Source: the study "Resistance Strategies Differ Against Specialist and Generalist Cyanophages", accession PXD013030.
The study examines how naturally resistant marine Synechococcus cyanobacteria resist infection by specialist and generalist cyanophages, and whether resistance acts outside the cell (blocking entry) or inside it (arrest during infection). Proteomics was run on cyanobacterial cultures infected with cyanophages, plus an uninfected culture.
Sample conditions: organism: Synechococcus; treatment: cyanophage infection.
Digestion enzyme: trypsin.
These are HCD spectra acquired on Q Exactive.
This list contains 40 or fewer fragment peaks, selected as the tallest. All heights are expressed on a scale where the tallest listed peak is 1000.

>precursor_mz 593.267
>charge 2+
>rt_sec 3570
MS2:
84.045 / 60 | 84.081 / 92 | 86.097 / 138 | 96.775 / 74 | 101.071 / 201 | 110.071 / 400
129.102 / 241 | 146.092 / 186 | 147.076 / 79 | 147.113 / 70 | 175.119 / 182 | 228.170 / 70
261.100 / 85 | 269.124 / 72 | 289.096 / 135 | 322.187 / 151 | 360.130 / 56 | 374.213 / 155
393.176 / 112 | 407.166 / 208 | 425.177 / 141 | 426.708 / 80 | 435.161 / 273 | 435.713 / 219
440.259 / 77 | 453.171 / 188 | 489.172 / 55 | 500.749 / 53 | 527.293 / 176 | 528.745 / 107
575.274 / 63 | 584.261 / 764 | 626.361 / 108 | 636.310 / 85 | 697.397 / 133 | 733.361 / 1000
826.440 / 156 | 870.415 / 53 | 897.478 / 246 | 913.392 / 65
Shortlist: {"EGEHPFDQAR": "99%"}
Modifications: none; Formula: C50H72N16O18; Theoretical neutral mass: 1184.5210 Da; Cleavages seen: 6 of 9; Order taken from the database: G2-E3, F6-D7, Q8-A9
Ions assigned:
mz,ion
175.119,y1
374.213,y3
636.310,y5
733.361,y6
870.415,y7
435.713,y7 2+
528.745,y9 2+
453.171,b4
426.708,y7-H2O 2+
435.161,b4-H2O
425.177,a4
584.261,p-H2O 2+
84.045,imm E-H2O
101.071,imm Q
110.071,imm H